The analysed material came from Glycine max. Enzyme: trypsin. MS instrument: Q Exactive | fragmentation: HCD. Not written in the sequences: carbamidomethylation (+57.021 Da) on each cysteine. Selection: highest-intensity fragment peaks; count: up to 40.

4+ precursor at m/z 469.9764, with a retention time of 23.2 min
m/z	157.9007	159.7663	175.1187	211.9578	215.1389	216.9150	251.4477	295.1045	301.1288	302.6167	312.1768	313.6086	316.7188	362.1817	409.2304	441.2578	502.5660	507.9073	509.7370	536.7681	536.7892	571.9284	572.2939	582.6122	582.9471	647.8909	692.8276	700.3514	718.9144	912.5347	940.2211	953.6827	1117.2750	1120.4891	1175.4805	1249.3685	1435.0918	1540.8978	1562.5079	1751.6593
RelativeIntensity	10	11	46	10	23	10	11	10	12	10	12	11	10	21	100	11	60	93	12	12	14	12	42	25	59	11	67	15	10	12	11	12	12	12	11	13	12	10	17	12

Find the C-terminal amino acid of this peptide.
Arginine (R)

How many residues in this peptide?
It contains 14 residues.

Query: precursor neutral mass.
From (m/z − 1.00728) × 4 we get 1875.876 Da.

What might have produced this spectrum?
[Acetyl]-AELHYQQQHQYPHR (99%)

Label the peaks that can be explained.
y1 175.1187
internal-HY 301.1288
y2 312.1768
y3 409.2304
y11^3 507.9073
y4 572.2939
y10^2 692.8276
y5 700.3514

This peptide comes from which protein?
Oleosin 1 (OLEO1, A0A0R0EDR0), residues 2 to 15.

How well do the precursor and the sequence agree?
The error is 0.0 ppm relative to the theoretical m/z of 469.9764.